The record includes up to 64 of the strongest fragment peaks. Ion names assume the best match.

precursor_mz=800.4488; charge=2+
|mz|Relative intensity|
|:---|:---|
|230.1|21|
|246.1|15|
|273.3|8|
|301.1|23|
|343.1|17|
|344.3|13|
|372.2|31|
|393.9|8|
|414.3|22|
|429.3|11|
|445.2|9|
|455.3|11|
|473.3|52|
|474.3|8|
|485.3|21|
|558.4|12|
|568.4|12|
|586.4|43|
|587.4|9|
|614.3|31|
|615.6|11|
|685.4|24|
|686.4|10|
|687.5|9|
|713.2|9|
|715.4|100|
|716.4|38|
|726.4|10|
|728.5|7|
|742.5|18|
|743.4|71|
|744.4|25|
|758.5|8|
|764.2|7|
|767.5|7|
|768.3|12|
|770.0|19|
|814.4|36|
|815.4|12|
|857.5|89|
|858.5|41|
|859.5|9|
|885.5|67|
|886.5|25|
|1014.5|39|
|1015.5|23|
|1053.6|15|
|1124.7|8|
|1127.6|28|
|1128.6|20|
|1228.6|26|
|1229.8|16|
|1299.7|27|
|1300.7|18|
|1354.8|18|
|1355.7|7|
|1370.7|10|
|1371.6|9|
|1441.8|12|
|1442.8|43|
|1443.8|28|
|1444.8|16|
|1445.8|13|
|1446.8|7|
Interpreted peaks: y_2 (246.1), y_7 (743.4), y_8 (814.4), y_9 (885.5), y_10 (1014.5), y_11 (1127.6), y_12 (1228.6), y_13 (1299.7), b_1 (301.1), b_3 (473.3), b_4 (586.4), b_5 (715.4), b_7 (857.5), b_9 (1053.6), b_10 (1124.7), b_12 (1354.8), y_7-NH3 (726.4), b_3-H2O (455.3), b_4-H2O (568.4), a_1 (273.3), a_3 (445.2), a_4 (558.4), a_6 (758.5), b_2 or y_7++ (372.2), b_3 M+1 (474.3), b_4 M+1 (587.4), b_5 M+1 (716.4), y_7 M+1 (744.4), y_8 M+1 (815.4), b_7 M+1 (858.5), y_9 M+1 (886.5), y_10 M+1 (1015.5), y_11 M+1 (1128.6), y_12 M+1 (1229.8), y_13 M+1 (1300.7), b_12 M+1 (1355.7)
Putative peptide: (+229.16)-AATLEAAPVATEAR (0.99)
Formula: C66[13C]4H119N18[15N]O23
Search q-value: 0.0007
Source protein: TauD/TfdA-like domain-containing protein (PCAL00307_LOCUS7631, A0A7S4E5W9)
Residues: 27-40
Species: Pelagomonas calceolata

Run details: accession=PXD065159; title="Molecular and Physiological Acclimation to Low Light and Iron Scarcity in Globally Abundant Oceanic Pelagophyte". Biological source: Pelagomonas calceolata. The sample: strain: CCMP1756; material: cells; medium: Aquil synthetic seawater; mixed conditions: iron replete, deplete and resupply at high and low light, day and night, plus pooled reference; fraction: 3. The proteins were cleaved with trypsin. Acquired on LTQ Orbitrap Velos with CID. Low-resolution MS/MS; allow 0.5 m/z on fragment masses.